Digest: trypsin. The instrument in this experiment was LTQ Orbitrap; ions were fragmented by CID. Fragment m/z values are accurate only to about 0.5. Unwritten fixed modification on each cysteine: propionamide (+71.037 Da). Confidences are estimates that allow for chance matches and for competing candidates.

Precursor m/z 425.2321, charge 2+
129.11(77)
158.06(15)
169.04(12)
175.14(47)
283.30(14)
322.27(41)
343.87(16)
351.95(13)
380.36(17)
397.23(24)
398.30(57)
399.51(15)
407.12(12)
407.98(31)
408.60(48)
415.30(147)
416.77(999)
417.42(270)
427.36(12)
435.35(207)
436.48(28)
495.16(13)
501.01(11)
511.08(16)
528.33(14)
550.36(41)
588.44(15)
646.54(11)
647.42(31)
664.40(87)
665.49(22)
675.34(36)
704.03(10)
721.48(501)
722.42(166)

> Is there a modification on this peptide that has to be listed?
Nope.

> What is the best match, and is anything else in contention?
KGNDIFR, almost certain

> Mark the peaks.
{"175.14": "y1+", "322.27": "y2+", "435.35": "y3+", "550.36": "y4+", "664.40": "y5+", "721.48": "y6+", "415.30": "b4+", "528.33": "b5+", "675.34": "b6+", "397.23": "b4-H2O+", "398.30": "b4-NH3+", "436.48": "y3+ M+1", "665.49": "y5+ M+1", "722.42": "y6+ M+1"}

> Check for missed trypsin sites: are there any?
1 in total, after K1.

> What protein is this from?
short-chain-enoyl-CoA hydratase (CPZ25_015200, A0A4P9CAJ7), residues 82 to 88.

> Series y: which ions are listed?
y1, y2, y3, y4, y5 and y6.